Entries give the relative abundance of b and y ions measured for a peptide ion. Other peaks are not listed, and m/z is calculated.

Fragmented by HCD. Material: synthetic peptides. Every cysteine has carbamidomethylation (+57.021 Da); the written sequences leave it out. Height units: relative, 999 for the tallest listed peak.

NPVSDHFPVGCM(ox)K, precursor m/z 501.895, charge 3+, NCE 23
(147.113,27) "y1+"
(212.103,123) "b2+"
(256.104,68) "y4++"
(294.148,137) "y2+"
(311.171,151) "b3+"
(325.648,137) "b6++"
(354.164,931) "y6++"
(399.182,411) "b7++"
(427.699,233) "y7++"
(447.709,27) "b8++"
(454.179,41) "y3+"
(496.228,835) "y8++"
(497.243,41) "b9++"
(511.200,903) "y4+"
(513.230,27) "b5+"
(553.742,137) "y9++"
(597.258,903) "y10++"
(610.269,192) "y5+"
(646.792,752) "y11++"
(650.289,356) "b6+"
(695.318,301) "y12++"
(707.321,999) "y6+"
(797.358,219) "b7+"
(854.390,55) "y7+"

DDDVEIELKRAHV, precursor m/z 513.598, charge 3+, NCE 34
(118.086,100) "y1+"
(231.061,849) "b2+"
(255.145,150) "y2+"
(305.693,20) "y5++"
(326.182,60) "y3+"
(346.088,609) "b3+"
(362.235,150) "y6++"
(426.756,200) "y7++"
(445.157,30) "b4+"
(482.283,170) "y4+"
(483.298,569) "y8++"
(547.819,999) "y9++"
(597.354,440) "y10++"
(610.378,190) "y5+"
(654.867,549) "y11++"
(712.381,100) "y12++"
(723.462,190) "y6+"
(852.505,260) "y7+"
(965.589,100) "y8+"
(1094.632,50) "y9+"

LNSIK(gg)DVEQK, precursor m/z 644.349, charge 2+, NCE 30
(147.113,210) "y1+"
(228.134,500) "b2+"
(275.171,220) "y2+"
(315.166,400) "b3+"
(404.214,180) "y3+"
(430.727,140) "y6++"
(487.269,80) "y7++"
(503.282,290) "y4+"
(530.785,310) "y8++"
(587.807,410) "y9++"
(618.309,589) "y5+"
(670.388,60) "b5+"
(785.415,40) "b6+"
(860.447,999) "y6+"
(884.484,60) "b7+"
(973.531,300) "y7+"
(1013.526,40) "b8+"
(1060.563,919) "y8+"
(1141.585,50) "b9+"
(1174.606,80) "y9+"

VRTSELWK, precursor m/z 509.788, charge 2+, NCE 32
(147.113,509) "y1+"
(256.177,30) "b2+"
(287.153,20) "b5++"
(333.192,300) "y2+"
(436.735,40) "b7++"
(444.257,20) "b4+"
(446.276,70) "y3+"
(460.253,10) "y7++"
(573.299,659) "b5+"
(662.351,10) "y5+"
(686.383,999) "b6+"
(763.398,50) "y6+"
(872.462,430) "b7+"